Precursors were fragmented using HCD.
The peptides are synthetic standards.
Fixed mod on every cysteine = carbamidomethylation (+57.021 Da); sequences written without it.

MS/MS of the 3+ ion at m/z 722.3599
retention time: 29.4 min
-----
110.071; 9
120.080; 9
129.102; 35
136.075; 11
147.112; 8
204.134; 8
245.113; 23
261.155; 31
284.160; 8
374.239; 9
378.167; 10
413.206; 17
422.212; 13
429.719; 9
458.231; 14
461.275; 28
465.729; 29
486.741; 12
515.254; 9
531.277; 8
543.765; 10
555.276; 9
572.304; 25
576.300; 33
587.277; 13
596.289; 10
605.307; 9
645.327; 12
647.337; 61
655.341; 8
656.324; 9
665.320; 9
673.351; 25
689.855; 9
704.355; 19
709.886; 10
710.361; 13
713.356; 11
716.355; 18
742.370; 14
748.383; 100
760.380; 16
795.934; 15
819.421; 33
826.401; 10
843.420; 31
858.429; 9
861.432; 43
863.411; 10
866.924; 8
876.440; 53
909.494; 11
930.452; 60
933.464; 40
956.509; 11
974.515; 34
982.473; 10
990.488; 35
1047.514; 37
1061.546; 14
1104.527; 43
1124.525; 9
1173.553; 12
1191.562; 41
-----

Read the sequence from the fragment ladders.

The neutral mass calculated from the precursor m/z 722.3599 and charge 3+ is 2164.058 Da.

Stepping through the y ions from the C-terminus, beginning from water plus a proton (19.018):
y1 147.112: +128.094 = K
y2 204.134: +57.022 = G
y3 261.155: +57.021 = G
y4 374.239: +113.084 = L/I
y5 461.275: +87.036 = S
y6 576.300: +115.025 = D
y7 647.337: +71.037 = A
y8 748.383: +101.046 = T
y9 819.421: +71.038 = A
y10 876.440: +57.019 = G
y11 933.464: +57.024 = G
y12 990.488: +57.024 = G
y13 1047.514: +57.026 = G
y14 1104.527: +57.013 = G
y15 1191.562: +87.035 = S
Last y ion to whole peptide (MH+): 973.50 = an unread stretch

Starting from a proton (1.007), the b series reads from the N-terminus:
b ion 572.304: +571.297 = an unread stretch
b ion 673.351: +101.047 = T
b ion 760.380: +87.029 = S
b ion 861.432: +101.052 = T
b ion 974.515: +113.083 = L/I
b ion 1061.546: +87.031 = S

Putting the steps together: [571.297 Da]TSTLSGGGGGATADSLGGK. This is not a full sequence. L is written for L/I.

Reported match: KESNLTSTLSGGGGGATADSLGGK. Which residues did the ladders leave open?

571.297 Da is KESNL, whose residues add up to 571.297.
Peptide mass: 2164.061 Da (calculated).

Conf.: 99%
Fragment annotation: {"129.102": "y_1-H2O", "147.112": "y_1", "204.134": "y_2", "261.155": "y_3", "374.239": "y_4", "422.212": "b_8-H2O 2+", "429.719": "y_10-H2O 2+", "458.231": "y_11-H2O 2+", "461.275": "y_5", "486.741": "y_12-H2O 2+", "515.254": "y_13-H2O 2+", "531.277": "b_10 2+", "543.765": "y_14-H2O 2+", "555.276": "b_5-NH3", "572.304": "b_5", "576.300": "y_6", "587.277": "y_15-H2O 2+", "596.289": "y_15 2+", "645.327": "b_14 2+", "647.337": "y_7", "655.341": "b_6-H2O", "656.324": "b_6-NH3", "665.320": "b_15-NH3 2+", "673.351": "b_6", "716.355": "parent-H2O 3+", "742.370": "b_7-H2O", "748.383": "y_8", "760.380": "b_7", "819.421": "y_9", "843.420": "b_8-H2O", "858.429": "y_10-H2O", "861.432": "b_8", "876.440": "y_10", "933.464": "y_11", "956.509": "b_9-H2O", "974.515": "b_9", "990.488": "y_12", "1047.514": "y_13", "1061.546": "b_10", "1104.527": "y_14", "1173.553": "y_15-H2O", "1191.562": "y_15"}